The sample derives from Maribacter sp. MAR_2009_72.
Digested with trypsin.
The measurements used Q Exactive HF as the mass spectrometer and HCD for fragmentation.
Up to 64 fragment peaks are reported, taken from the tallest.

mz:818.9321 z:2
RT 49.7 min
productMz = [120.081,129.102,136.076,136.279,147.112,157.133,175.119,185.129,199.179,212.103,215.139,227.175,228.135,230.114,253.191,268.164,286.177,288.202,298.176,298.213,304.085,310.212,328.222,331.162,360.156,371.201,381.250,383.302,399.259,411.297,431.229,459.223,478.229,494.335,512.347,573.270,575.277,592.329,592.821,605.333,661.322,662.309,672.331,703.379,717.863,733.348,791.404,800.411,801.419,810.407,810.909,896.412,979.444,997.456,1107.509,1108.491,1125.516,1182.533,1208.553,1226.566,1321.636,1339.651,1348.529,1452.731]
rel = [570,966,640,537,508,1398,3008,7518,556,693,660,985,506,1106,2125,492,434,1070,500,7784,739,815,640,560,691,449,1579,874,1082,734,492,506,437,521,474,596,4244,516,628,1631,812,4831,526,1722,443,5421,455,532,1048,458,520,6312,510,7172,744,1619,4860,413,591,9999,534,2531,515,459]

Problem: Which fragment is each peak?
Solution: y1 175.12; y4 478.23; y5 575.28; y6 662.31; y7 733.35; y8 896.41; y9 997.46; y10 1125.52; y11 1226.57; y12 1339.65; y13 1452.73; b2 185.13; b3 298.21; b4 411.30; b5 512.35; y9-H2O 979.44; y10-H2O 1107.51; y10-NH3 1108.49; y11-H2O 1208.55; y12-H2O 1321.64; y12-H2O^2 661.32; y13-H2O^2 717.86; b5-H2O 494.34; a2 157.13; a4 383.30; internal LL-CO 199.18; internal TQ-H2O 212.10; internal LT 215.14; internal LL 227.18; internal TQ 230.11; internal LLT-H2O 310.21; internal LLT 328.22; internal TQT 331.16; internal ALLT 399.26; imm(Y) 136.08

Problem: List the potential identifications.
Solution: IALLTQTYASPSTDR (99%)

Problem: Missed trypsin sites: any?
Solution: Missed cleavages: none.